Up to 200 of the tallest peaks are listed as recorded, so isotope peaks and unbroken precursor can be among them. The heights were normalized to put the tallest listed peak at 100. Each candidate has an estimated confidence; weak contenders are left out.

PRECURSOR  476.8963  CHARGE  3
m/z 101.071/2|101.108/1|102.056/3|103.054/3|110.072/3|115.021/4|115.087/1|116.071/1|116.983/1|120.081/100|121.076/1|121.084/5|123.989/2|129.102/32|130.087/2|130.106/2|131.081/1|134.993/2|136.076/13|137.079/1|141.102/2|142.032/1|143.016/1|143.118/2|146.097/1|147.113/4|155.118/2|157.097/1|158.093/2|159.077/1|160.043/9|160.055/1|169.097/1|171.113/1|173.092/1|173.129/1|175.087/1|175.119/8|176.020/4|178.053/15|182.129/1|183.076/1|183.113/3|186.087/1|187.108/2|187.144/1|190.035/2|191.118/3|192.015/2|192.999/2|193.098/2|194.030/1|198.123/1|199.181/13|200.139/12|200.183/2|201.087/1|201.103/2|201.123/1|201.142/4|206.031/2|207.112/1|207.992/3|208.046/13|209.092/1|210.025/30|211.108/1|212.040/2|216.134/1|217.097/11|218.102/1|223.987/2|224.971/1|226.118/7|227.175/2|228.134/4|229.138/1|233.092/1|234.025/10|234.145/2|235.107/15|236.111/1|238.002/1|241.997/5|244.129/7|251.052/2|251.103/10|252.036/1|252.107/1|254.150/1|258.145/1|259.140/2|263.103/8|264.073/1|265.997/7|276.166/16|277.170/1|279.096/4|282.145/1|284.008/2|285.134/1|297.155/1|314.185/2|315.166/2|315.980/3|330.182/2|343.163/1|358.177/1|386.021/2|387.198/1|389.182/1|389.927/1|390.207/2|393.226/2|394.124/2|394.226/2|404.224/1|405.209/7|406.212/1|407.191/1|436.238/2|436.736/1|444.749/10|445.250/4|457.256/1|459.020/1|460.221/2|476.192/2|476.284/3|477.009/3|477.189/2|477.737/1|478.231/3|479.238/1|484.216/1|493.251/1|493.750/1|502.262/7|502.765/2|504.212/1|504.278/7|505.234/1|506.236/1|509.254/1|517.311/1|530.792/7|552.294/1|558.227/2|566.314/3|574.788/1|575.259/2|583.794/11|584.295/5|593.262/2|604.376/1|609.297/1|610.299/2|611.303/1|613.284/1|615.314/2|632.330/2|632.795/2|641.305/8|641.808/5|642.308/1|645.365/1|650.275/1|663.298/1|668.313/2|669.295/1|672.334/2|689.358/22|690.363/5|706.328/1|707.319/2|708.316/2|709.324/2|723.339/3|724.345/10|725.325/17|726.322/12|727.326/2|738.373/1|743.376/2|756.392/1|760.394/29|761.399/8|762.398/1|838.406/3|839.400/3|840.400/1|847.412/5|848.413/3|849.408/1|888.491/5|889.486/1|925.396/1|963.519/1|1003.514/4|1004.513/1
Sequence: FDYDKAGQVETR, near certain
PTMs: none | Molecular formula: C62H93N17O22 | Mass error: -0.7 ppm | Share of listed intensity explained: 49% | Bonds covered: 11 of 11 | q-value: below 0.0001 | Measured neutral mass: 1427.667 Da | Order not shown by the fragments: none
Peak identities: 175.119 y1+, 276.166 y2+, 405.209 y3+, 504.278 y4+, 632.330 y5+, 689.358 y6+, 760.394 y7+, 888.491 y8+, 444.749 y8++, 1003.514 y9+, 502.262 y9++, 583.794 y10++, 641.305 y11++, 263.103 b2+, 158.093 y1-NH3+, 259.140 y2-NH3+, 387.198 y3-H2O+, 244.129 y4-NH3++, 615.314 y5-NH3+, 672.334 y6-NH3+, 436.238 y8-NH3++, 493.750 y9-NH3++, 574.788 y10-H2O++, 632.795 y11-NH3++, 235.107 a2+, 186.087 internal GQ, 200.139 internal KA, 228.134 internal QV, 251.103 internal DY-CO, 279.096 internal DY, 315.166 internal DKA, 394.124 internal DYD, 407.191 internal YDK, 478.231 internal YDKA, 101.071 Imm-Q, 101.108 Imm-K, 102.056 Imm-E, 120.081 Imm-F, 136.076 Imm-Y, 121.084 Imm-F 13C, 137.079 Imm-Y 13C, 229.138 internal QV 13C, 236.111 a2+ 13C, 252.107 internal DY-CO 13C, 277.170 y2+ 13C, 406.212 y3+ 13C, 436.736 y8-NH3++ 13C, 445.250 y8++ 13C, 479.238 internal YDKA 13C, 502.765 y9++ 13C, 584.295 y10++ 13C, 641.808 y11++ 13C, 642.308 y11++ 13C2, 690.363 y6+ 13C, 761.399 y7+ 13C, 762.398 y7+ 13C2, 1004.513 y9+ 13C

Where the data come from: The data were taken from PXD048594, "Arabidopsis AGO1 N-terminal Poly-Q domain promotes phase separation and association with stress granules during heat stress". This one is from Arabidopsis thaliana. Sample details: material: seedlings, GFP immunoprecipitate. The enzyme used for digestion was trypsin. The spectra were recorded on Q Exactive Plus.